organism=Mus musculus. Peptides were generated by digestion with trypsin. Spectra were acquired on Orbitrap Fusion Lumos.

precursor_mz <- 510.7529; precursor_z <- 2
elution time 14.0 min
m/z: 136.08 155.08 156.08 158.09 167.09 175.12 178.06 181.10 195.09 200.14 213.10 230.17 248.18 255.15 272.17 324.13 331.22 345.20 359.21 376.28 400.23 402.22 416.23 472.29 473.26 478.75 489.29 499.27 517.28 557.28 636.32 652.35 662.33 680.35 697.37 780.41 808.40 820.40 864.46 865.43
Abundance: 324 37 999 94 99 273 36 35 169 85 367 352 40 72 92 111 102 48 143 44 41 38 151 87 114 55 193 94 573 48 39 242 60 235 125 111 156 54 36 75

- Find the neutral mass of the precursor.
  With 1.00728 as the proton mass, (m/z − 1.00728) × 2 = 1019.491 Da.

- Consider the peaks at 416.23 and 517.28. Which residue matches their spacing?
  Observed difference: 101.05. Matching residue: threonine (T). Residue mass: 101.05.

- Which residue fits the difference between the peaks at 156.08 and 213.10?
  The difference is 57.02, which corresponds to glycine (G), residue mass 57.02.

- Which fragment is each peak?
  136.08 -> imm(Y), 156.08 -> y1, 195.09 -> y2-H2O, 213.10 -> y2, 230.17 -> intact tag, 324.13 -> y3-NH3, 331.22 -> a1, 359.21 -> b1, 416.23 -> b2, 489.29 -> a3, 499.27 -> b3-H2O, 517.28 -> b3, 652.35 -> a4, 662.33 -> b4-H2O, 680.35 -> b4, 780.41 -> a5, 808.40 -> b5, 865.43 -> b6

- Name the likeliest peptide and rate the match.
  (tmt)-EGTYQGH (secure)

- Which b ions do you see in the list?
  b1, b2, b3, b4, b5 and b6.

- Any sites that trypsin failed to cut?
  No site was missed.

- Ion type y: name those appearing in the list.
  y1 and y2.

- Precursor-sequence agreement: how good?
  Compared with the calculated m/z (510.7510), the error amounts to +3.7 ppm.